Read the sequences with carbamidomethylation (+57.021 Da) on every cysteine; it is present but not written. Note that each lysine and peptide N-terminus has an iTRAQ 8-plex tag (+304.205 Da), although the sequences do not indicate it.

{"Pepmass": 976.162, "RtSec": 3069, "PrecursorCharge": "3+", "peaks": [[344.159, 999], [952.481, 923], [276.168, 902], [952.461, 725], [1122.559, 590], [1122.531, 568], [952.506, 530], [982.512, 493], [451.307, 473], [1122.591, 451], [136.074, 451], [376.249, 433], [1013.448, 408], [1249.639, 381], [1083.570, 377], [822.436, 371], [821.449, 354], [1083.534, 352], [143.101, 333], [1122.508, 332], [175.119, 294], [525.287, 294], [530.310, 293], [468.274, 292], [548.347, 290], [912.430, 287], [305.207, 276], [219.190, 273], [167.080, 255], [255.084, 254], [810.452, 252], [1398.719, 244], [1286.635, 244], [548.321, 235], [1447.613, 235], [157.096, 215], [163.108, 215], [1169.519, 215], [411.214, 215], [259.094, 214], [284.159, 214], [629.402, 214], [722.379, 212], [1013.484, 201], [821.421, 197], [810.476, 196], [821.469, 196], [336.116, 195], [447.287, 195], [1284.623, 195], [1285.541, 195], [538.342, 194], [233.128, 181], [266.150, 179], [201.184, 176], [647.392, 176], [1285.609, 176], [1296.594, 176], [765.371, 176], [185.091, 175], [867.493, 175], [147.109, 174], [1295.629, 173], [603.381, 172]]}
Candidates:
- AATVYGDTPSVIYDGVTFTWSDTR, probability 90%
PTMs: only the fixed ones
Formula: C125[13C]7H196N31[15N]O43
Theoretical neutral mass: 2925.4339 Da
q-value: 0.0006
Protein: Acyl-activating enzyme 5, peroxisomal (Ahy_A07g032342, A0A445C6T5)
Location: 23-46
Species: Arachis hypogaea
Ions assigned:
y1: 175.12
y2: 276.17
y6: 765.37
y7: 912.43
y8: 1013.48
b1: 376.25
b2: 447.29
b3: 548.35
b4: 647.39
b5: 810.48
b6: 867.49
b7: 982.51
b8: 1083.57
b4-H2O: 629.40
b10-H2O: 1249.64
immonium Y: 136.07

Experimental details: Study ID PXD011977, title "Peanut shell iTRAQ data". The material is from Arachis hypogaea. Enzyme: trypsin. Acquisition instrument: TripleTOF 5600.